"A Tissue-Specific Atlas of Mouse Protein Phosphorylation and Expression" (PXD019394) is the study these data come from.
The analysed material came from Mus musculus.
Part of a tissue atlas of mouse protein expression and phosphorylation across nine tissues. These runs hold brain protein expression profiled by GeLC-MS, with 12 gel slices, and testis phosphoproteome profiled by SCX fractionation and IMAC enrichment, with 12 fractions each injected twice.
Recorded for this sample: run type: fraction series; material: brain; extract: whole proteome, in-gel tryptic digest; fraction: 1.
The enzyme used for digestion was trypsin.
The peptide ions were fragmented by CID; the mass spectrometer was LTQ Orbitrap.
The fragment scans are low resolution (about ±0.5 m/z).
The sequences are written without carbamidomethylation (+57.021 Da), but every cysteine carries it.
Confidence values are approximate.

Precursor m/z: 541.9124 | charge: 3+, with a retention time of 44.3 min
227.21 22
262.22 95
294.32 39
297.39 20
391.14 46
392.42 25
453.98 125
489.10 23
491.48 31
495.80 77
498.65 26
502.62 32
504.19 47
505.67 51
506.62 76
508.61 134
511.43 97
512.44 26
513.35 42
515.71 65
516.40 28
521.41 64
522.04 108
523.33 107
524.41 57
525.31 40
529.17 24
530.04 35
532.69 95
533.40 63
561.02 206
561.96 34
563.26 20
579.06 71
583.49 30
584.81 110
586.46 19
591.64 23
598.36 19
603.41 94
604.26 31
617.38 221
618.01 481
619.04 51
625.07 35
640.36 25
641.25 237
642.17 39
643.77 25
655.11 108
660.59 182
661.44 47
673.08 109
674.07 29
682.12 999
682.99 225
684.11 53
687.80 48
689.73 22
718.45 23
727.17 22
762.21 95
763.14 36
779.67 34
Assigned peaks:
453.98: y7(2+)
511.43: y8(2+) +D
561.02: y9(2+) +V
617.38: y10(2+) +I
682.12: y11(2+) +E
762.21: y12(2+) +C
508.61: y12(3+)
262.22: b2 +TC
391.14: b3 +E
504.19: b4 +I
603.41: b5 +V
718.45: b6 +D
604.26: b5 iso1
Possible peptides:
#1 TCEIVDYCASHLR (secure)
Molecular formula: C67H106N20O23S2 | Monoisotopic mass: 1622.7181 Da | Explained intensity: 40% | Cleavages seen: 6 of 12 | Protein: Low-density lipoprotein receptor-related protein 1B (Lrp1b, Q9JI18) | Position in protein: 1211-1223 | Organism: Mus musculus